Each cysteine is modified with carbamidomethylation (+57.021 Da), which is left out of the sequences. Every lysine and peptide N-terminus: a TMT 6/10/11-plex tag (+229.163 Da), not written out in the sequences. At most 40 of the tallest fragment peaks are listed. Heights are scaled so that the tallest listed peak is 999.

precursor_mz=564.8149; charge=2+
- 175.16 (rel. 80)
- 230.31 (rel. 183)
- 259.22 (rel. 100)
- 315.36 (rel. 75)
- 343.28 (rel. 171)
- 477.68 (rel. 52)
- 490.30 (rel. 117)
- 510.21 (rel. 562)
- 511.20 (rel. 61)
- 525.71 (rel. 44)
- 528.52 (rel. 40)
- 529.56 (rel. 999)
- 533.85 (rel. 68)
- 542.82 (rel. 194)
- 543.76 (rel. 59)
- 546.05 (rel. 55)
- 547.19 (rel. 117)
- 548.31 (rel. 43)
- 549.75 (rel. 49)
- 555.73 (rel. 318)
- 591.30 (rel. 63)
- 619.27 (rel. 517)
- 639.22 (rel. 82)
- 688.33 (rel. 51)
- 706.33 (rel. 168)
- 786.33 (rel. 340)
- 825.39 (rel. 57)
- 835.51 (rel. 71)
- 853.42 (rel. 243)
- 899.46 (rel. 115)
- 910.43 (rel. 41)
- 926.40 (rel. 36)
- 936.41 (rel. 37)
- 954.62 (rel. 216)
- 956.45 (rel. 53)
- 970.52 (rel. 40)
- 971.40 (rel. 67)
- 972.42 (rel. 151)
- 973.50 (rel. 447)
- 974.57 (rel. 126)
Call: LFESFTR [99%]
Chemical formula: C50[13C]4H82N11[15N]O14; Precursor error: -2.3 ppm; Bonds covered: 6 of 6; Source protein: Glycosyl group 1 family protein (PAPYR_8754, A0ABQ8UA14); Observed mass: 1127.615 Da; Order taken from the database: none
Interpreted peaks: {"y1": 175.16, "a1": 315.36, "b1": 343.28, "b2": 490.30, "y4": 510.21, "y4 isotope": 511.20, "precursor-H2O 2+": 555.73, "a3": 591.30, "b3": 619.27, "y5": 639.22, "b4-H2O": 688.33, "b4": 706.33, "y6": 786.33, "a5": 825.39, "b5-H2O": 835.51, "b5": 853.42, "a6": 926.40, "b6-H2O": 936.41, "b6": 954.62}

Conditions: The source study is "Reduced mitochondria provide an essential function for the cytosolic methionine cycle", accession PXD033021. This sample is of Paratrimastix pyriformis origin. Sample conditions: material: cells; tmt channels: differential centrifugation subcellular fractions (LOPIT). Peptides were generated by digestion with trypsin. Peptides were fragmented with CID and the spectra were recorded on Orbitrap Fusion. Fragment masses are of low resolution, good to about 0.5 m/z.